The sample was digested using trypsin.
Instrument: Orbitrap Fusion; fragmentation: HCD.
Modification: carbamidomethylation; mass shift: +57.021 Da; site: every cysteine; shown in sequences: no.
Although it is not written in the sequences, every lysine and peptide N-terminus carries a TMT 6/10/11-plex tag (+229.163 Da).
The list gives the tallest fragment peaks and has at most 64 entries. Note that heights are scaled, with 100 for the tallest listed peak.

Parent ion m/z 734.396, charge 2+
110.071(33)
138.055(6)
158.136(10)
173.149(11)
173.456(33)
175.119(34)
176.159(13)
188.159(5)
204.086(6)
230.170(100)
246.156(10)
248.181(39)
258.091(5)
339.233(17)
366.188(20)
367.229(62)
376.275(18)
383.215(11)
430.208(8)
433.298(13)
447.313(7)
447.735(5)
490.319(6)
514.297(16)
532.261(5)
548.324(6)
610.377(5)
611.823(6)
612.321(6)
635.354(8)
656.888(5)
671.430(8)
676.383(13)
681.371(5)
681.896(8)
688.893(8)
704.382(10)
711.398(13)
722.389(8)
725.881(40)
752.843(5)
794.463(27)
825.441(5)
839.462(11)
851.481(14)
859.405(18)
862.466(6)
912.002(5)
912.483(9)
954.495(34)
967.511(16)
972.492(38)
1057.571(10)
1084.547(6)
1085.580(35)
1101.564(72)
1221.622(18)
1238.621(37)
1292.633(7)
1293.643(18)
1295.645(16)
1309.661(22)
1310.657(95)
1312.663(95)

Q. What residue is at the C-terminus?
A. It is arginine (R).

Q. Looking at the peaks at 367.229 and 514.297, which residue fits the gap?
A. They sit 147.068 apart, and that matches phenylalanine (F) (residue mass 147.068).

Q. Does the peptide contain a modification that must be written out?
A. No, none.

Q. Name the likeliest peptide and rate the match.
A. HFCGGALIHAR - 0.99

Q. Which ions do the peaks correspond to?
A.
110.071	imm H
175.119	y1+
230.170	whole tag
246.156	y2+
339.233	a1+
366.188	y3-NH3+
367.229	b1+
383.215	y3+
430.208	b6++
514.297	b2+
611.823	b9++
612.321	b9++ iso1
725.881	p-NH3++
794.463	y8+
859.405	b6+
954.495	y9+
972.492	b7+
1085.580	b8+
1101.564	y10+

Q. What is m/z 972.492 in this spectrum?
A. m/z 972.492 corresponds to b7+, i.e. the first 7 residues (HFCGGAL), charge 1+.

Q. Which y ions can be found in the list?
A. y1, y2, y3, y8, y9 and y10.